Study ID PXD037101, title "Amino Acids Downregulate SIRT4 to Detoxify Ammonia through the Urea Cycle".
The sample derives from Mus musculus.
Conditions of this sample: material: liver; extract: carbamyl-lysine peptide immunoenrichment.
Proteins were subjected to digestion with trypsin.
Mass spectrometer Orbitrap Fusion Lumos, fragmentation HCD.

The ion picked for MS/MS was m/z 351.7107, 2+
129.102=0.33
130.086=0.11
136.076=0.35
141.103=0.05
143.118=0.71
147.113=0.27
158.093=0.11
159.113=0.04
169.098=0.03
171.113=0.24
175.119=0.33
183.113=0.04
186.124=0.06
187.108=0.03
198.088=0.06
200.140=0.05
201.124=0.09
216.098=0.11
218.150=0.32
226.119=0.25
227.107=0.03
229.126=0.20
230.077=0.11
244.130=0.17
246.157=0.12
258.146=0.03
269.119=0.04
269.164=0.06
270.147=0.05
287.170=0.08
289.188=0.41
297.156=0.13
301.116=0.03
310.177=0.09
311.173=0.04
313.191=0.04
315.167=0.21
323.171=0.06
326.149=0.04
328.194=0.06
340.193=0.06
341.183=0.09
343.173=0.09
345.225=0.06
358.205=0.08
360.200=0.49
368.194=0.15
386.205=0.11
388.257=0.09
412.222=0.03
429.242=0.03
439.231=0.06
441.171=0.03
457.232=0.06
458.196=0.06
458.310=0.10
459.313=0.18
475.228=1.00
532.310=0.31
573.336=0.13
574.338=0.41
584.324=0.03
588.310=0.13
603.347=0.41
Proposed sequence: VAGSVAAK
Certainty: confident, 99%
Could also be: nothing close
Mass error: -0.5 ppm
Intensity explained: 45%
Backbone bonds with an ion: 6 of 7
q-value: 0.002
Protein match: Starch-binding domain-containing protein 1 (Stbd1, Q8C7E7)
Position in protein: 157-164
Protein's organism: Mus musculus
Observed mass: 701.407 Da
Residues whose order the peaks leave open: G3-S4
Fragment matches: 143.118 -> a2 | 289.188 -> y3 | 603.347 -> y7 | 129.102 -> y1-H2O | 218.150 -> y2 | 532.310 -> y6 | 147.113 -> y1 | 226.119 -> int GSV-H2O | 171.113 -> b2 | 315.167 -> b4 | 244.130 -> int GSV | 297.156 -> b4-H2O | 216.098 -> int AGS | 130.086 -> y1-NH3 | 201.124 -> y2-NH3 | 388.257 -> y4 | 287.170 -> a4 | 198.088 -> int AGS-H2O | 200.140 -> a3 | 258.146 -> y6-NH3++